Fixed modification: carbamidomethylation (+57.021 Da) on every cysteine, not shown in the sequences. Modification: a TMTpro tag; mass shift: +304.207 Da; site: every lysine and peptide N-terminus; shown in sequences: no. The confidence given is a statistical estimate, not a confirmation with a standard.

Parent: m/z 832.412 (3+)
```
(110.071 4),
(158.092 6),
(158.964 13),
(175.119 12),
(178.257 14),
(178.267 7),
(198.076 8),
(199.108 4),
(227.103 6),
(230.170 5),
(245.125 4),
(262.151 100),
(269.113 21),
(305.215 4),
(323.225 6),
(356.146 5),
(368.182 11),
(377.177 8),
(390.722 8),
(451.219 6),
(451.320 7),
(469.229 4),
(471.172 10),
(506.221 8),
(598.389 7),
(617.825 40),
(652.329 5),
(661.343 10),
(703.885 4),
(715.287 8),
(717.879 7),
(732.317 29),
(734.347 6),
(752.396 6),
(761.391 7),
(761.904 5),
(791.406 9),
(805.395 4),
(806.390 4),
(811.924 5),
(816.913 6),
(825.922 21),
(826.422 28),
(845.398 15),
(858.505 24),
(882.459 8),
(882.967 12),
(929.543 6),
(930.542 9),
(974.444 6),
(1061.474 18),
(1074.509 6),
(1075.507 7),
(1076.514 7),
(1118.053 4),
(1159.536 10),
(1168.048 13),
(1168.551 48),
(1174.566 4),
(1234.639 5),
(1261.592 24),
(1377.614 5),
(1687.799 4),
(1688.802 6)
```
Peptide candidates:
- MSREPTLDSISELPEEDSR (high, 99%)
Elemental formula: C97[13C]7H172N26[15N]2O40S; Matched intensity: 61%; Bond coverage: 11 of 18; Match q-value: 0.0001; From protein: Obscurin (Obscn, A2AAJ9); Residues: 5698-5716; Organism: Mus musculus; Neutral mass: 2494.214 Da
Interpreted peaks:
```
(110.071 4) <none>,
(158.092 6) <y1-NH3>,
(158.964 13) <none>,
(175.119 12) <y1>,
(178.257 14) <none>,
(178.267 7) <none>,
(198.076 8) <none>,
(199.108 4) <int(PT)>,
(227.103 6) <int(EP)>,
(230.170 5) <none>,
(245.125 4) <y2-NH3>,
(262.151 100) <y2>,
(269.113 21) <none>,
(305.215 4) <cleaved tag>,
(323.225 6) <none>,
(356.146 5) <int(PEE)>,
(368.182 11) <none>,
(377.177 8) <y3>,
(390.722 8) <none>,
(451.219 6) <none>,
(451.320 7) <none>,
(469.229 4) <int(ELPE)>,
(471.172 10) <int(PEED)>,
(506.221 8) <y4>,
(598.389 7) <none>,
(617.825 40) <b8 2+>,
(652.329 5) <b9-H2O 2+>,
(661.343 10) <b9 2+>,
(703.885 4) <none>,
(715.287 8) <y6-NH3>,
(717.879 7) <b10 2+>,
(732.317 29) <y6>,
(734.347 6) <none>,
(752.396 6) <b11-H2O 2+>,
(761.391 7) <b11 2+>,
(761.904 5) <none>,
(791.406 9) <b4-NH3>,
(805.395 4) <none>,
(806.390 4) <none>,
(811.924 5) <none>,
(816.913 6) <b12-H2O 2+>,
(825.922 21) <b12 2+>,
(826.422 28) <prec-H2O 3+>,
(845.398 15) <y7>,
(858.505 24) <none>,
(882.459 8) <b13 2+>,
(882.967 12) <b13 2+ 13C>,
(929.543 6) <none>,
(930.542 9) <none>,
(974.444 6) <y8>,
(1061.474 18) <y9>,
(1074.509 6) <none>,
(1075.507 7) <none>,
(1076.514 7) <none>,
(1118.053 4) <none>,
(1159.536 10) <none>,
(1168.048 13) <none>,
(1168.551 48) <none>,
(1174.566 4) <y10>,
(1234.639 5) <b8>,
(1261.592 24) <y11>,
(1377.614 5) <none>,
(1687.799 4) <y15>,
(1688.802 6) <y15 13C>
```

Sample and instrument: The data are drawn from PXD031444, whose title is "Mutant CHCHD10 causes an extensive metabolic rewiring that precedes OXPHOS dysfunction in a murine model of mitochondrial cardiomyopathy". Species: Mus musculus. Conditions of this sample: material: heart. The sample was digested using trypsin. Note that the data were acquired on Orbitrap Fusion Lumos with HCD fragmentation.